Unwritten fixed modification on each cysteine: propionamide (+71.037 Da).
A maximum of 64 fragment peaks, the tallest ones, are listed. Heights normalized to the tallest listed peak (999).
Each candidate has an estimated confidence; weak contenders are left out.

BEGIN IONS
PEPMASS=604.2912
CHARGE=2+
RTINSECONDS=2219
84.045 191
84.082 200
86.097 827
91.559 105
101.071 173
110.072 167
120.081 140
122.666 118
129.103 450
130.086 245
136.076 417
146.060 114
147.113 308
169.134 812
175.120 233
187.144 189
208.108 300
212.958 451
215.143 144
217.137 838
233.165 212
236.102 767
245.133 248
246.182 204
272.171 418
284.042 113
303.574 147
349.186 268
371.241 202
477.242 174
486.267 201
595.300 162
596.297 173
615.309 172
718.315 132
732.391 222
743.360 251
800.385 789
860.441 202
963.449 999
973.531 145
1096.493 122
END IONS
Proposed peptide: LMYGQEDVPR
Estimated confidence: 0.99
Modifications: none | Molecular formula: C52H82N14O17S | Error: -2.0 ppm | Matched intensity: 47% | Backbone bonds with an ion: 8 of 9 | Protein: Large ribosomal subunit protein mL45 (MRPL45, Q3T142) | Neutral mass: 1206.568 Da
Fragment annotation: y8 (963.449); a2 (217.137); Imm-L/I (86.097); y7 (800.385); y2 (272.171); Imm-Y (136.076); y6 (743.360); b2 (245.133); y1 (175.120); y3 (371.241); y4 (486.267); Imm-E-H2O (84.045); Imm-Q (101.071); y5 (615.309)

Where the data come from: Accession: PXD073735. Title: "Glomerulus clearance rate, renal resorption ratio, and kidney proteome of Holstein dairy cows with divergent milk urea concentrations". The origin of the sample is Bos taurus. Recorded for this sample: strain: German Holstein; material: kidney cortex and medulla; medium: total mixed ration, 15% crude protein. Peptides were produced with trypsin as the protease. The instrument in this experiment was Q Exactive HF.